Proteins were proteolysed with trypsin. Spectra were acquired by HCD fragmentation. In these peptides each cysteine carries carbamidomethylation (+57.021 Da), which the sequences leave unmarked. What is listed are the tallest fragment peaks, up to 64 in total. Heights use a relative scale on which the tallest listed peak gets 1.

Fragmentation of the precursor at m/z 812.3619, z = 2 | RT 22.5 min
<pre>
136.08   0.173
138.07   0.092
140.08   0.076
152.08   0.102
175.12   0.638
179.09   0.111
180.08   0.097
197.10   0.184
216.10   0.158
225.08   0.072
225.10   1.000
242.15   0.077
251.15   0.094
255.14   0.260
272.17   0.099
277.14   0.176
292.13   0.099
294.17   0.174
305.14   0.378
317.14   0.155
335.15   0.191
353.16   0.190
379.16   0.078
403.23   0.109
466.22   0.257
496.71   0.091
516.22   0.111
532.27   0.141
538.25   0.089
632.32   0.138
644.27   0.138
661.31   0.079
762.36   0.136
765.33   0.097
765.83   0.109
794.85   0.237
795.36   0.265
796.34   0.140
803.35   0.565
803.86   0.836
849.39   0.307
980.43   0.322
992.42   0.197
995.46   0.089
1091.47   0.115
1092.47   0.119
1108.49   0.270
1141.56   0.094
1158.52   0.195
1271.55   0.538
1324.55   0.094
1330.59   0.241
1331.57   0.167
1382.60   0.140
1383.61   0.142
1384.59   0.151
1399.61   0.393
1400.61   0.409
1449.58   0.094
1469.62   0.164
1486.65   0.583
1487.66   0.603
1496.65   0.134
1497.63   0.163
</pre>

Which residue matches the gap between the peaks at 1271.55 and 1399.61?
The separation is 128.06, consistent with glutamine (Q) at residue mass 128.06.

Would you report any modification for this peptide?
No, nothing to report.

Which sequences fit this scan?
HSQYQMSTEEIDR - 99%

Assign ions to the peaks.
m/z 225.10: b_2
m/z 803.86: prec-H2O++ iso1
m/z 175.12: y_1
m/z 1487.66: y_12 iso1
m/z 1486.65: y_12
m/z 803.35: prec-H2O++
m/z 1271.55: y_10
m/z 1400.61: y_11 iso1
m/z 1399.61: y_11
m/z 980.43: y_8
m/z 849.39: y_7
m/z 1108.49: y_9
m/z 335.15: b_3-H2O
m/z 353.16: b_3
m/z 197.10: a_2
m/z 136.08: imm. Y
m/z 1469.62: y_12-NH3
m/z 216.10: SQ internal
m/z 1383.61: y_11-NH3 iso1
m/z 532.27: y_4
m/z 1382.60: y_11-NH3
m/z 644.27: b_5
m/z 762.36: y_6
m/z 1092.47: y_9-NH3 iso1
m/z 1091.47: y_9-NH3
m/z 516.22: b_4
m/z 403.23: y_3
m/z 292.13: QY internal
m/z 1449.58: b_12
m/z 661.31: y_5
m/z 379.16: b_6-H2O++

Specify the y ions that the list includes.
y1, y3, y4, y5, y6, y7, y8, y9, y10, y11 and y12.

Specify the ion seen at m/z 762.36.
The peak at m/z 762.36 is y_6: the last 6 residues (TEEIDR), charge 1+.

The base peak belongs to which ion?
m/z 225.10 represents b_2, namely the first 2 residues (HS), charge 1+.

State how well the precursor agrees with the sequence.
Theoretical m/z 812.3570; mass error +6.0 ppm.